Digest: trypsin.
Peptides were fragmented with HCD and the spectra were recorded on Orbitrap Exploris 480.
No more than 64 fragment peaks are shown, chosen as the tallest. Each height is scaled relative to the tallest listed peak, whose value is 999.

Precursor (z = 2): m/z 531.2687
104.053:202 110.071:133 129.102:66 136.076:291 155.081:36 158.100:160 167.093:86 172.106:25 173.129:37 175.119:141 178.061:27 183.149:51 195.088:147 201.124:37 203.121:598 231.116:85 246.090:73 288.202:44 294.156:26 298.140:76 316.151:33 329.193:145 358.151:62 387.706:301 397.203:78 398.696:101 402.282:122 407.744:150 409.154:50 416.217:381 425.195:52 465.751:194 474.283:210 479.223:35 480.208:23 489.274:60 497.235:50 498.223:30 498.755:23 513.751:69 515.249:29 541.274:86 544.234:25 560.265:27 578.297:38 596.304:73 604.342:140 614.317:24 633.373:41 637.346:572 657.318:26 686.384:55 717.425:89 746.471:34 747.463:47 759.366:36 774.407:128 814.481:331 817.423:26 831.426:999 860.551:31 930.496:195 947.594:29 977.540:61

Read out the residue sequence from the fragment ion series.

Charge 2+ and m/z 531.2687 put the neutral mass of the precursor at 1060.523 Da.

y series, reading in from the C-terminus, initial value water plus a proton (19.018):
y1 175.119: +156.101 = R
y2 288.202: +113.083 = L/I
y3 474.283: +186.081 = W
y4 637.346: +163.063 = Y
y5 774.407: +137.061 = H
y6 831.426: +57.019 = G
y7 930.496: +99.070 = V
Spacing between the final y ion and MH+: 131.03 = M

b ladder (N-terminus first), start = proton (1.007):
b2 231.116: +230.109 = a gap that could be E + T, or M + V
b4 425.195: +194.079 = a gap that could be G + H

matched_peptide = MVGHYWLR; calculated_mass = 1060.528 Da. The ladders do not distinguish L from I.

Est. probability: 90%
Labelled peaks: 104.053 immonium M, 110.071 immonium H, 136.076 immonium Y, 167.093 int GH-CO, 175.119 y1, 195.088 int GH, 203.121 a2, 231.116 b2, 288.202 y2, 294.156 int VGH, 358.151 int GHY, 387.706 y5²⁺, 397.203 a4, 416.217 y6²⁺, 425.195 b4, 465.751 y7²⁺, 474.283 y3, 544.234 int GHYW, 637.346 y4, 774.407 y5, 831.426 y6, 930.496 y7
Likely co-fragmented peptide: QAVDTVYPLSDVRK (3+, m/z 530.96): 402.282 y3, 515.249 b5, 604.342 y5, 614.317 b6, 717.425 y6, 814.481 y7, 977.540 y8